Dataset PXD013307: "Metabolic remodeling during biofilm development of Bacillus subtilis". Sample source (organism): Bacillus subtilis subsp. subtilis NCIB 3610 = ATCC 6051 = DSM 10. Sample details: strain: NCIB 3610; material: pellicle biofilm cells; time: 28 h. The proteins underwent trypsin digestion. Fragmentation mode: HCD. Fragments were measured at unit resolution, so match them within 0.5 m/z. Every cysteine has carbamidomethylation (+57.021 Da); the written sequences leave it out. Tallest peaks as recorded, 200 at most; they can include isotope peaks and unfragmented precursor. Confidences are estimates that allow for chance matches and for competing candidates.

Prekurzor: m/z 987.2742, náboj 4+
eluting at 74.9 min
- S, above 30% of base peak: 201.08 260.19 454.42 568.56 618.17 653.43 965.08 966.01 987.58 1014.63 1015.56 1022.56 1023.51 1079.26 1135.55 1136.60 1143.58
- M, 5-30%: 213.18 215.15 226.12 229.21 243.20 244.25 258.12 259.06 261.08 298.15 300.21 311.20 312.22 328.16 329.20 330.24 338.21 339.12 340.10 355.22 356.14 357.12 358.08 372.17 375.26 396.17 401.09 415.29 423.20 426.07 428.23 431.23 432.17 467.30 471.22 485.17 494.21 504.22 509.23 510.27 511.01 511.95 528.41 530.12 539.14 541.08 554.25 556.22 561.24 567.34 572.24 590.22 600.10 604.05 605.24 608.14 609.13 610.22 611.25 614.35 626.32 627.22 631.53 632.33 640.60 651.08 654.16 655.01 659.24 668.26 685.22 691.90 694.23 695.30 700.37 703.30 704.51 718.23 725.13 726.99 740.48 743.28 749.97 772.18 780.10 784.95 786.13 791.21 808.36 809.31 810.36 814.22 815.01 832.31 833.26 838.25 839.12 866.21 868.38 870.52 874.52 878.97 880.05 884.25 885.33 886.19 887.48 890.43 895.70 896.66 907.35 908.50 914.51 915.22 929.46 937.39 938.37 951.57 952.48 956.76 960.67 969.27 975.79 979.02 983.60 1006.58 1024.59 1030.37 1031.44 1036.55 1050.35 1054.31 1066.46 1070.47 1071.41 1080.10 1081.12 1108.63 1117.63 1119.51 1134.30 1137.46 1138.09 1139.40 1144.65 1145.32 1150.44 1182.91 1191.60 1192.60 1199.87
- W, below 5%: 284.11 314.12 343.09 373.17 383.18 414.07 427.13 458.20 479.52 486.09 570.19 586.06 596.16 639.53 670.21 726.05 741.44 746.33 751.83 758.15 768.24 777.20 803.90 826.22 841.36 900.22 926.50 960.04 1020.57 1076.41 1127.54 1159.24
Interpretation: VPTPNVSLVDLVAELNQEVTAEEVNAALK(but)EAAEGDLK
Probability correct: 80%
Ions assigned: 260.19 is y2, 298.15 is b3, 375.26 is y3, 432.17 is y4, 454.42 is b9++, 509.23 is b5, 510.27 is b5 M+1, 561.24 is y5, 632.33 is y6, 695.30 is b7, 703.30 is y7, 749.97 is y14++, 808.36 is b8, 832.31 is y8, 878.97 is y16++, 914.51 is y17++, 965.08 is y18++, 1014.63 is y19++, 1022.56 is b10, 1023.51 is b10 M+1, 1030.37 is y9, 1079.26 is y20++, 1135.55 is b11, 1136.60 is b11 M+1, 1143.58 is y10, 1144.65 is y10 M+1